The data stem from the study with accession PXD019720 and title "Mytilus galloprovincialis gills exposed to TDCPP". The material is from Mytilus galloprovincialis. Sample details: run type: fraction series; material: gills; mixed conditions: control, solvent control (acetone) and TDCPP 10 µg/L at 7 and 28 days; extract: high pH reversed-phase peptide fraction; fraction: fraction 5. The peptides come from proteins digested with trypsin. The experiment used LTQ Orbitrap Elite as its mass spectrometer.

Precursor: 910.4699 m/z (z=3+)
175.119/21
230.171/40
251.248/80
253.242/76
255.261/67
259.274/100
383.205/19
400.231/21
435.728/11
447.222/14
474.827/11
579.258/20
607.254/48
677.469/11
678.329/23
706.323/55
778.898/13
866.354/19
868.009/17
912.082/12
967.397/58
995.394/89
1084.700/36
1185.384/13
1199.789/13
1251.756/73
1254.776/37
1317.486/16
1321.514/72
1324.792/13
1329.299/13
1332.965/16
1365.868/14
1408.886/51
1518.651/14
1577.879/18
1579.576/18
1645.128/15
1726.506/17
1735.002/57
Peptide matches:
1. (+229.16)-GC(+57.02)C(+57.02)VC(+57.02)EPNDGPGIK(+229.16)ITLPQR, probable, 90%
Modified residues: a TMT 6/10/11-plex tag on the N-terminus, carbamidomethylation on C2, carbamidomethylation on C3, carbamidomethylation on C5 and a TMT 6/10/11-plex tag on K14; Chemical formula: C109[13C]8H195N31[15N]2O35S3; Calculated monoisotopic mass: 2728.3865 Da; Mass error: +0.5 ppm; Intensity explained: 50%; Backbone bonds with an ion: 9 of 19; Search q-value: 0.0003; Protein's organism: Mytilus galloprovincialis; Order not fixed by the main ion series: G1-C2, P7-D9, G10-I13, K14-L17, P18-Q19
Peak identities:
ion	m/z
y1	175.119
intact tag	230.171
y3-NH3	383.205
y3	400.231
b2	447.222
a3	579.258
b3	607.254
a4	678.329
b4	706.323
b5	866.354
y14^2	868.009
a6	967.397
b6	995.394
y7	1084.700
b9	1321.514
y11	1408.886
y14	1735.002